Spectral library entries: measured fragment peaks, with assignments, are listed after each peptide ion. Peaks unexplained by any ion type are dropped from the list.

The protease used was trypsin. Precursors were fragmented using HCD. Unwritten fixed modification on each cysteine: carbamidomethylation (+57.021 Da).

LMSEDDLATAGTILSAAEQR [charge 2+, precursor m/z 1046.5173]
175.1187 ... 117 <y1>
217.0812 ... 77 <int SE>
217.1369 ... 130 <a2>
245.1320 ... 108 <b2>
286.1506 ... 27 <y2-NH3>
300.1556 ... 27 <int DLA>
303.1774 ... 206 <y2>
314.1517 ... 26 <b3-H2O>
332.1083 ... 89 <int SED>
332.1620 ... 52 <b3>
344.1454 ... 73 <int DDL>
415.1852 ... 55 <int DDLA>
432.2191 ... 82 <y3>
443.1928 ... 47 <b4-H2O>
447.1361 ... 203 <int SEDD>
463.1491 ... 78 <int MSED>
503.2562 ... 153 <y4>
574.2957 ... 171 <y5>
576.2275 ... 27 <b5>
644.2974 ... 43 <y6-NH3>
661.3256 ... 410 <y6>
673.2411 ... 119 <b6-H2O>
691.2590 ... 137 <b6>
774.4099 ... 390 <y7>
776.3485 ... 25 <a7>
786.3348 ... 68 <b7-H2O>
804.3474 ... 70 <b7>
857.3763 ... 26 <b8-H2O>
875.3798 ... 56 <b8>
887.4947 ... 211 <y8>
958.4218 ... 57 <b9-H2O>
988.5491 ... 183 <y9>
1027.5541 ... 49 <y10-H2O>
1116.6007 ... 692 <y11>
1199.6313 ... 73 <y12-H2O>
1217.6486 ... 1000 <y12>
1270.6757 ... 84 <y13-H2O>
1271.6758 ... 96 <y13-H2O isotope>
1288.6857 ... 858 <y13>
1401.7600 ... 185 <y14>
1516.8030 ... 93 <y15>
1631.8313 ... 82 <y16>
1847.9143 ... 80 <y18>
Reliability: 99%

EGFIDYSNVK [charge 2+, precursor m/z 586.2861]
147.1124 ... 93 <y1>
159.0762 ... 36 <a2>
169.0608 ... 138 <b2-H2O>
186.1237 ... 34 <int NV-CO>
187.0714 ... 270 <b2>
201.1229 ... 34 <int ID-CO>
202.0822 ... 79 <int SN>
214.1190 ... 16 <int NV>
229.1178 ... 46 <int ID>
233.1645 ... 223 <int FI-CO>
246.1811 ... 95 <y2>
251.1029 ... 116 <int YS>
261.1593 ... 25 <int FI>
279.0978 ... 89 <int DY>
301.1502 ... 41 <int SNV>
306.1449 ... 30 <a3>
316.1284 ... 69 <b3-H2O>
334.1390 ... 159 <b3>
343.1981 ... 42 <y3-NH3>
348.1194 ... 39 <int DYS-H2O>
360.2242 ... 115 <y3>
365.1457 ... 56 <int YSN>
366.1316 ... 40 <int DYS>
376.1867 ... 34 <int FID>
429.2136 ... 29 <b4-H2O>
430.2319 ... 55 <y4-NH3>
447.2560 ... 223 <y4>
464.2157 ... 29 <int YSNV>
480.1717 ... 63 <int DYSN>
610.3188 ... 455 <y5>
707.3317 ... 64 <y6-H2O>
708.3226 ... 52 <y6-NH3>
725.3457 ... 1000 <y6>
838.4290 ... 362 <y7>
985.5060 ... 42 <y8>
1042.5176 ... 48 <y9>
Reliability: 99%

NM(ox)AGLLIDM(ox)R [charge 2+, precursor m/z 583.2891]
175.1191 ... 243 <y1>
198.0875 ... 125 <b2-CH4SO>
245.0585 ... 149 <b2-NH3>
258.1559 ... 625 <y2-CH4SO>
262.0849 ... 1000 <b2>
322.1555 ... 254 <y2>
333.1227 ... 146 <b3>
390.1436 ... 190 <b4>
437.1826 ... 121 <y3>
550.2679 ... 236 <y4>
599.3546 ... 496 <y5-CH4SO>
663.3533 ... 224 <y5>
769.4521 ... 877 <y7-CH4SO>
833.4545 ... 527 <y7>
904.4846 ... 236 <y8>
Reliability: 99%